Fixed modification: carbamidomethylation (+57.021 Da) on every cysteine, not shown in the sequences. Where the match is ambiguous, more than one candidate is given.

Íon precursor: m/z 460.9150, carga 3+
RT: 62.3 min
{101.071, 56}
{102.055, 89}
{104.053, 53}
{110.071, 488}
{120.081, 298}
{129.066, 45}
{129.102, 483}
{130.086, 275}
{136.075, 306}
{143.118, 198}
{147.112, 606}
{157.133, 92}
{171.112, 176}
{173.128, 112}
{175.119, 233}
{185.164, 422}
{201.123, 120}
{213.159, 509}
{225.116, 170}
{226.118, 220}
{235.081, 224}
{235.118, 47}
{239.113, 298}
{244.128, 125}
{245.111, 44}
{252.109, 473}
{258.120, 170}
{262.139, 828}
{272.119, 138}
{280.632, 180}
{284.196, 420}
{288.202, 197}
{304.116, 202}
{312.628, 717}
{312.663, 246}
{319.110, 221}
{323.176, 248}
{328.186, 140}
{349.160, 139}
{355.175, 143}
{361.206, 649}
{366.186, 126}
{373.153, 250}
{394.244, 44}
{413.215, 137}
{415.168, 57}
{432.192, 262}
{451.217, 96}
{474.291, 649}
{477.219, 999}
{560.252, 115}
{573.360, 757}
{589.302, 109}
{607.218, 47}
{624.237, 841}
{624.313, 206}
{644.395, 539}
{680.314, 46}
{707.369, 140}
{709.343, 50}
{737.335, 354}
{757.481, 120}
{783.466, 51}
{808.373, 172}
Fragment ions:
y1 +K: 147.112
y2 +D: 262.139
y3 +V: 361.206
y4 +L: 474.291
y5 +V: 573.360
y6 +A: 644.395
y7 +I: 757.481
b2 +NH: 252.109
b3 +P: 349.160
b4 +Q: 477.219
b4++: 239.113
b5++ +M(ox): 312.628
b6 +I: 737.335
b7 +A: 808.373
y1-H2O: 129.102
y1-NH3: 130.086
y2-H2O: 244.128
y2-NH3: 245.111
b2-NH3: 235.081
b5-CH4SO: 560.252
b5-NH3++: 304.116
a6: 709.343
int(AV-CO): 143.118
int(AV): 171.112
int(VL-CO): 185.164
int(VL): 213.159
int(PQ): 226.118
int(HP): 235.118
int(IAV): 284.196
int(LVD): 328.186
int(PQM(ox)): 373.153
imm. Q: 101.071
imm. M: 104.053
imm. H: 110.071
Candidate peptides:
1. NHPQM(ox)IAVLVDK, 99%
Modified residues: oxidation on M5 | Monoisotopic mass: 1379.7231 Da | Error: +0.0 ppm | Source protein: Nuclear cap-binding protein subunit 1 (Ncbp1, Q3UYV9) | Position in protein: 596-607 | Observed mass: 1379.723 Da

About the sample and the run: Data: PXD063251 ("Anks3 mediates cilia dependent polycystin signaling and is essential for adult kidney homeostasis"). Sample from Mus musculus. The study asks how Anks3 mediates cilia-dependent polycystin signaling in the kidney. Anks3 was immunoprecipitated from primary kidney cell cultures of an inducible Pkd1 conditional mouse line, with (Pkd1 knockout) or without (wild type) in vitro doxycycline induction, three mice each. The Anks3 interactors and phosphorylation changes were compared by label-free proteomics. Conditions of this sample: strain: Pkd1 flox/flox; Pax8rtTA; TetOCre; material: primary kidney cell culture; extract: anti-Anks3 immunoprecipitate, 75 kDa gel band. The sample was digested using trypsin. For these measurements the instrument was Q Exactive Plus.